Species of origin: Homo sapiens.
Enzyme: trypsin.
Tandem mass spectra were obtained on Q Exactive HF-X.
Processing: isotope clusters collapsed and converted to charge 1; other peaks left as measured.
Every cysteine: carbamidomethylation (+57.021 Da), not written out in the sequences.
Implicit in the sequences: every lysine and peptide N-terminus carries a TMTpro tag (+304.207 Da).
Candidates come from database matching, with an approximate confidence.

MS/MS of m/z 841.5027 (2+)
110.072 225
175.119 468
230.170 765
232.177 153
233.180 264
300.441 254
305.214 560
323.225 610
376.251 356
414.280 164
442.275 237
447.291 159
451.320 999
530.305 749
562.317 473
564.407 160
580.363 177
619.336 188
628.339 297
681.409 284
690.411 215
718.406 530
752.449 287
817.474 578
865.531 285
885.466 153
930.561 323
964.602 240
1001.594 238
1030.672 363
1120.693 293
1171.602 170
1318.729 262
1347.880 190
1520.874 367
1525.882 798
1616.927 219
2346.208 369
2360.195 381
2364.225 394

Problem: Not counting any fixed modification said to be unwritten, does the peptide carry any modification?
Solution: Yes. To be listed: deamidation on N3.

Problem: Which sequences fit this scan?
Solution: AAN(deam)GVVLATEK, probability 99%

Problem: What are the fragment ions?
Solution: whole tag at 305.214, b1+ at 376.251, b2+ at 447.291, y1+ at 451.320, b3+ at 562.317, y2+ at 580.363, b4+ at 619.336, y3+ at 681.409, a5+ at 690.411, b5+ at 718.406, y4+ at 752.449, b6+ at 817.474, y5+ at 865.531, b7+ at 930.561, y6+ at 964.602, b8+ at 1001.594, y8+ at 1120.693

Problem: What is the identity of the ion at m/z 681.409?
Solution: Ion y3+ is the peak at m/z 681.409: the last 3 residues (TEK), charge 1+.